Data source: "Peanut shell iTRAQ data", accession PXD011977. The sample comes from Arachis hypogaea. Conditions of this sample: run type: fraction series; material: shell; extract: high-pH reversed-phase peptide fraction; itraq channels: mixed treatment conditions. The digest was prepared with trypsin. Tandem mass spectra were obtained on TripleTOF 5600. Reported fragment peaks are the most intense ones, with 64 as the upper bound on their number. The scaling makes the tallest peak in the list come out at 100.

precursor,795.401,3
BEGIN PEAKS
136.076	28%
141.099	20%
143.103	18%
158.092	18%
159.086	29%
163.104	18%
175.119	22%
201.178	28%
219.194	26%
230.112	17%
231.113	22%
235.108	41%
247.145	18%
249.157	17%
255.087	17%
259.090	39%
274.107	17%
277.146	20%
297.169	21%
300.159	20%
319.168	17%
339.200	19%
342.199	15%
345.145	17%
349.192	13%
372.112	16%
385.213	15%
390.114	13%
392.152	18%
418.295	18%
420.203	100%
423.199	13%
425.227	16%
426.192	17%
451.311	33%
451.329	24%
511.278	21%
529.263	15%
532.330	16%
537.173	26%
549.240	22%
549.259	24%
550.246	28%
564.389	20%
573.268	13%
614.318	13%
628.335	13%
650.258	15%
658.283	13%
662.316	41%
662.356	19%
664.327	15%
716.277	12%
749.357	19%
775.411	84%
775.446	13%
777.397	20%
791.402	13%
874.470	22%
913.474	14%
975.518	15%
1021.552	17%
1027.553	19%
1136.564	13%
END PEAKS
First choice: VSQELAYLASDADFVILEGMGR, probable
Modifications: none
Molecular formula: C105H166N26O35S
Theoretical neutral mass: 2383.1730 Da
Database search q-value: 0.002
Neutral mass: 2383.181 Da
Residues whose order the peaks leave open: V1-A6, L8-A9, S10-A12, G19-G21
Labelled peaks:
BEGIN PEAKS
136.076	28% Y immonium
141.099	20% ?
143.103	18% ?
158.092	18% y1-17
159.086	29% ?
163.104	18% ?
175.119	22% y1
201.178	28% ?
219.194	26% ?
230.112	17% ?
231.113	22% ?
235.108	41% ?
247.145	18% ?
249.157	17% ?
255.087	17% ?
259.090	39% ?
274.107	17% ?
277.146	20% ?
297.169	21% ?
300.159	20% ?
319.168	17% ?
339.200	19% ?
342.199	15% ?
345.145	17% ?
349.192	13% ?
372.112	16% ?
385.213	15% ?
390.114	13% ?
392.152	18% ?
418.295	18% ?
420.203	100% y4
423.199	13% ?
425.227	16% ?
426.192	17% b4-18
451.311	33% ?
451.329	24% ?
511.278	21% y9^2
529.263	15% ?
532.330	16% ?
537.173	26% ?
549.240	22% y5
549.259	24% ?
550.246	28% ?
564.389	20% ?
573.268	13% ?
614.318	13% ?
628.335	13% b6
650.258	15% ?
658.283	13% ?
662.316	41% ?
662.356	19% ?
664.327	15% ?
716.277	12% ?
749.357	19% ?
775.411	84% y7
775.446	13% ?
777.397	20% ?
791.402	13% b7
874.470	22% y8
913.474	14% ?
975.518	15% b9
1021.552	17% y9
1027.553	19% ?
1136.564	13% y10
END PEAKS